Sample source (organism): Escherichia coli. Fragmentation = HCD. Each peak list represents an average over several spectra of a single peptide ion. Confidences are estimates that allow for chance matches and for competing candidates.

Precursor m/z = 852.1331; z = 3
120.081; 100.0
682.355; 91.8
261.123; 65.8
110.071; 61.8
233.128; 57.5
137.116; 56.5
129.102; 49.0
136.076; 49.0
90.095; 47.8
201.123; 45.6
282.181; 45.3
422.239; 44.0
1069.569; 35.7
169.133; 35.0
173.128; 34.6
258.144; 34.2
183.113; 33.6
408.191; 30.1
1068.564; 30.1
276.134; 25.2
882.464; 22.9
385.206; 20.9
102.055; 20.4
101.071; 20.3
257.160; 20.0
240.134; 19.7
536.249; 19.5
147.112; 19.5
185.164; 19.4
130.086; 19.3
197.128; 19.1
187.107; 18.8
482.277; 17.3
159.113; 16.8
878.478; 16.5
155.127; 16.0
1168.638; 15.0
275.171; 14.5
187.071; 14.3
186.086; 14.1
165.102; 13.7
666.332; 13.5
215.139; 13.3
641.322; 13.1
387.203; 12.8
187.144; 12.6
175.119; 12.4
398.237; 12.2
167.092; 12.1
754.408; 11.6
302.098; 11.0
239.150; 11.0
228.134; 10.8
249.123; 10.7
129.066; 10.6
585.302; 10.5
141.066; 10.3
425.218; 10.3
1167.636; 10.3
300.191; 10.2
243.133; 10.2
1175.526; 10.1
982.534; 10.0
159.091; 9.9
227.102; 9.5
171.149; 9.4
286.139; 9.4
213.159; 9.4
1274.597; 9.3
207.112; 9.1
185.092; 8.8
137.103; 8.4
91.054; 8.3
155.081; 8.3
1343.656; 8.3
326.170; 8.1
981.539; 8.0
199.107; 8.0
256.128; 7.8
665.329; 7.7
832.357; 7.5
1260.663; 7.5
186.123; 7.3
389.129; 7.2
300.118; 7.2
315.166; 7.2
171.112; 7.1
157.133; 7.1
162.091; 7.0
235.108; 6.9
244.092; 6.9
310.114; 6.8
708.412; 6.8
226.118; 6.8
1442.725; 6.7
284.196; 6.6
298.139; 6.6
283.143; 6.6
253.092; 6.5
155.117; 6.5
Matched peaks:
y1 +K(+8.01)	155.127
b2 +LS	201.123
b3 +G	258.144
b8	708.412
y1-H2O	137.116
y24-H2O^2	1168.638
b2-H2O	183.113
b3-H2O	240.134
a2	173.128
immonium E	102.055
immonium H	110.071
immonium Y	136.076
Call: LSGASGK(+8.01)VPSAIHVTPEAYDGGLLAK(+8.01) - 0.60